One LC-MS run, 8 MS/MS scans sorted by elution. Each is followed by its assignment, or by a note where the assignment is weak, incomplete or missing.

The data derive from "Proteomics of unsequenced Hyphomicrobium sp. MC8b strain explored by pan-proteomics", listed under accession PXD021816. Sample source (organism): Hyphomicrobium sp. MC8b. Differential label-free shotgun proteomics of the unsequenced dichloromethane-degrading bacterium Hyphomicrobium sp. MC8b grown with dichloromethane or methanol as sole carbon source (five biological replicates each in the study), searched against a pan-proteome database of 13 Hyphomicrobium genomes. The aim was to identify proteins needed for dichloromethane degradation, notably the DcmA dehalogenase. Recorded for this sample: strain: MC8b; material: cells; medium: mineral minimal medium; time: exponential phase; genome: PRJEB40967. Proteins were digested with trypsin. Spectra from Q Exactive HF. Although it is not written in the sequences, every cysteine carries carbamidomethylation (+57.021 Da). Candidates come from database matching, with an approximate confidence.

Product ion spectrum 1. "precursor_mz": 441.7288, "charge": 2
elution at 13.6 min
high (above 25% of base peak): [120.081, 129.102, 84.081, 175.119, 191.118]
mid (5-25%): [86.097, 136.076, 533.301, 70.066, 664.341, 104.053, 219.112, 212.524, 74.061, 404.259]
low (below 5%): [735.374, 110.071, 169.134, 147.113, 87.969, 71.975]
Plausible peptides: no peptide assigned
Measured neutral mass: 881.443 Da

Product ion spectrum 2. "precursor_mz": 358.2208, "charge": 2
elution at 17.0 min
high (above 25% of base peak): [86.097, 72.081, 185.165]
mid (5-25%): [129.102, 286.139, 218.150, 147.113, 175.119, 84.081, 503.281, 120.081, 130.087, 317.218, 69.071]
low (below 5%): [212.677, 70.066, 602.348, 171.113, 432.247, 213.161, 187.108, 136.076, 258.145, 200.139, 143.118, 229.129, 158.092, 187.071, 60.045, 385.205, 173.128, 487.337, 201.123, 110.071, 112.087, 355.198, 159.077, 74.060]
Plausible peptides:
1. IVADVAK, probability 0.98
Calculated monoisotopic mass: 714.4276 Da
Matched intensity: 84%
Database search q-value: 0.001
Measured neutral mass: 714.427 Da
Fragment ions: 72.08 (imm. V) | 84.08 (imm. K-NH3) | 86.10 (imm. L/I) | 129.10 (y1-H2O) | 130.09 (y1-NH3) | 143.12 (internal-VA-CO) | 147.11 (y1) | 159.08 (internal-AD-CO) | 171.11 (internal-VA) | 185.17 (a2) | 187.07 (internal-AD) | 200.14 (y2-H2O) | 201.12 (y2-NH3) | 213.16 (b2) | 218.15 (y2) | 286.14 (internal-VAD) | 317.22 (y3) | 385.21 (internal-VADV) | 432.25 (y4) | 503.28 (y5) | 602.35 (y6)

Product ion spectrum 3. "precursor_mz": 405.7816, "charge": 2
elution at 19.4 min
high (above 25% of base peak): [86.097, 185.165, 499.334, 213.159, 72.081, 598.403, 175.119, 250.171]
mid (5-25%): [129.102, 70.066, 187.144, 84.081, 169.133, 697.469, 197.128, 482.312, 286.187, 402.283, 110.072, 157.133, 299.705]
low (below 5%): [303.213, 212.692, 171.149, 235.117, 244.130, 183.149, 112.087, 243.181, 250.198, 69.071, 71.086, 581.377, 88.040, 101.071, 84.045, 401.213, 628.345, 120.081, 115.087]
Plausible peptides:
1. IVVPVKR, probability 0.95
Calculated monoisotopic mass: 809.5487 Da
Matched intensity: 89%
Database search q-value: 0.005
Measured neutral mass: 809.549 Da
Fragment ions: 70.07 (imm. P) | 72.08 (imm. V) | 84.08 (imm. K-NH3) | 86.10 (imm. L/I) | 112.09 (imm. R-NH3) | 169.13 (internal-VP-CO) | 175.12 (y1) | 185.17 (a2) | 197.13 (internal-VP) | 213.16 (b2) | 250.17 (y4 2+) | 286.19 (y2-NH3) | 299.71 (y5 2+) | 303.21 (y2) | 402.28 (y3) | 482.31 (y4-NH3) | 499.33 (y4) | 581.38 (y5-NH3) | 598.40 (y5) | 697.47 (y6)

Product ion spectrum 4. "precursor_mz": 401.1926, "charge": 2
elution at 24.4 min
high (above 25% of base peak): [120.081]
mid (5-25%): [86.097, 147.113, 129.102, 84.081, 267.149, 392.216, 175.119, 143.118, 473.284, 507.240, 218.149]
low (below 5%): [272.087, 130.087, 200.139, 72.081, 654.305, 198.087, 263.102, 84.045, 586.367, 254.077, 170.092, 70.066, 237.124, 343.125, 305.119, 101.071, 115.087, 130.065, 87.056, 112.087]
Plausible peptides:
1. FFDSSAK, probability 0.90
Calculated monoisotopic mass: 800.3705 Da
Matched intensity: 69%
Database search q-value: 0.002
Measured neutral mass: 800.371 Da
Fragment ions: 84.08 (imm. K-NH3) | 120.08 (imm. F) | 129.10 (y1-H2O) | 130.09 (y1-NH3) | 147.11 (y1) | 200.14 (y2-H2O) | 218.15 (y2) | 263.10 (internal-FD) | 267.15 (a2) | 392.22 (y4) | 507.24 (y5) | 654.31 (y6)

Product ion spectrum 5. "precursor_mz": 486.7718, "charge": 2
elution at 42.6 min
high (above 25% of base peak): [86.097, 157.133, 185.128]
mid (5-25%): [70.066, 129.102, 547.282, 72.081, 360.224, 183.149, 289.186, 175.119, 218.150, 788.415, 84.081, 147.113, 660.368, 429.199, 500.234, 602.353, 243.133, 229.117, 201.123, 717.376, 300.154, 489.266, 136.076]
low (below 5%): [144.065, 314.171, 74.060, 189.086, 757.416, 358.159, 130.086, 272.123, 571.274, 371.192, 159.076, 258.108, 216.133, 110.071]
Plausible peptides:
1. EAVEAIAAAK, probability 0.95
Calculated monoisotopic mass: 971.5288 Da
Matched intensity: 44%
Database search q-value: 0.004
Measured neutral mass: 971.529 Da
Fragment ions: 72.08 (imm. V) | 84.08 (imm. K-NH3) | 86.10 (imm. L/I) | 129.10 (y1-H2O) | 130.09 (y1-NH3) | 147.11 (y1) | 201.12 (y2-NH3) | 218.15 (y2) | 289.19 (y3) | 300.15 (b3) | 314.17 (internal-EAI) | 360.22 (y4) | 371.19 (internal-AVEA) | 429.20 (b4) | 500.23 (b5)

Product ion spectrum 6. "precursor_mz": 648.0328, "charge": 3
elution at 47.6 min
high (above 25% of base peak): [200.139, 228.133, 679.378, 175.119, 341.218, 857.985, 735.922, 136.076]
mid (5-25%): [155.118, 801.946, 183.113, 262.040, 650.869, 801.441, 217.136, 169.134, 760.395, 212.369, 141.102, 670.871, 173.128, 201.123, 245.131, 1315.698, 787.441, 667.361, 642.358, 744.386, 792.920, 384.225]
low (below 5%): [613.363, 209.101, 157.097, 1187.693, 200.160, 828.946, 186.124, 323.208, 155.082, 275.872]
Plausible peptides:
1. NILMIGPTGVGKTEISRR, probability 0.90
Calculated monoisotopic mass: 1941.0830 Da
Matched intensity: 73%
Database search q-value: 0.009
Measured neutral mass: 1941.077 Da
Fragment ions: 155.08 (internal-GP) | 157.10 (internal-GV) | 173.13 (internal-IS-CO) | 175.12 (y1) | 183.11 (internal-IS-H2O) | 186.12 (internal-GK) | 200.14 (a2) | 201.12 (internal-IS) | 217.14 (internal-LM-CO) | 228.13 (b2) | 245.13 (internal-LM) | 323.21 (b3-H2O) | 341.22 (b3) | 642.36 (b6) | 650.87 (y12 2+) | 670.87 (y13-NH3 2+) | 679.38 (y13 2+) | 735.92 (y14 2+) | 792.92 (y15-NH3 2+) | 801.44 (y15 2+) | 801.95 (y15 2+ 13C) | 857.99 (y16 2+)

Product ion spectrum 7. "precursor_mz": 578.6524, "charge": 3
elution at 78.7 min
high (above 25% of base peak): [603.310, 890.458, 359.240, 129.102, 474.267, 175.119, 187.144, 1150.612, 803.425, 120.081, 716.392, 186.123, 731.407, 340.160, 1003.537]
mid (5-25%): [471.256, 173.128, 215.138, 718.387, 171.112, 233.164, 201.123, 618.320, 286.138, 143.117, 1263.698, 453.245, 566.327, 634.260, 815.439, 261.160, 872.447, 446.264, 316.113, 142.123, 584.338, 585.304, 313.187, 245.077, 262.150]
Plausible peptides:
1. IGDGKIFISSIEDAIR, probability 0.95
Calculated monoisotopic mass: 1732.9359 Da
Matched intensity: 76%
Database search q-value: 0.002
Measured neutral mass: 1732.935 Da
Fragment ions: 120.08 (imm. F) | 143.12 (a2) | 171.11 (b2) | 173.13 (internal-IS-CO) | 175.12 (y1) | 186.12 (internal-GK) | 201.12 (internal-IS) | 233.16 (internal-IF-CO) | 245.08 (internal-ED) | 261.16 (internal-IF) | 286.14 (b3) | 316.11 (internal-EDA) | 359.24 (y3) | 453.25 (b5-H2O) | 471.26 (b5) | 474.27 (y4) | 566.33 (b11 2+) | 584.34 (b6) | 585.30 (y5-H2O) | 603.31 (y5) | 716.39 (y6) | 731.41 (b7) | 803.43 (y7) | 872.45 (y8-H2O) | 890.46 (y8) | 1003.54 (y9) | 1150.61 (y10) | 1263.70 (y11)

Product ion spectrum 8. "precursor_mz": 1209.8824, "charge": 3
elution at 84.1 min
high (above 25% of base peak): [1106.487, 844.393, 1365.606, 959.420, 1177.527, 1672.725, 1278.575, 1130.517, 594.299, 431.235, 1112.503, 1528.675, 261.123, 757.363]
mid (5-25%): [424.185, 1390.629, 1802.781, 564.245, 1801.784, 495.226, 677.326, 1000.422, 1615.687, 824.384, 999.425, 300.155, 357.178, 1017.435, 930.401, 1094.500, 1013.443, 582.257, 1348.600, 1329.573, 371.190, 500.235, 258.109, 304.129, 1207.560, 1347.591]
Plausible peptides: no peptide assigned
Measured neutral mass: 3626.625 Da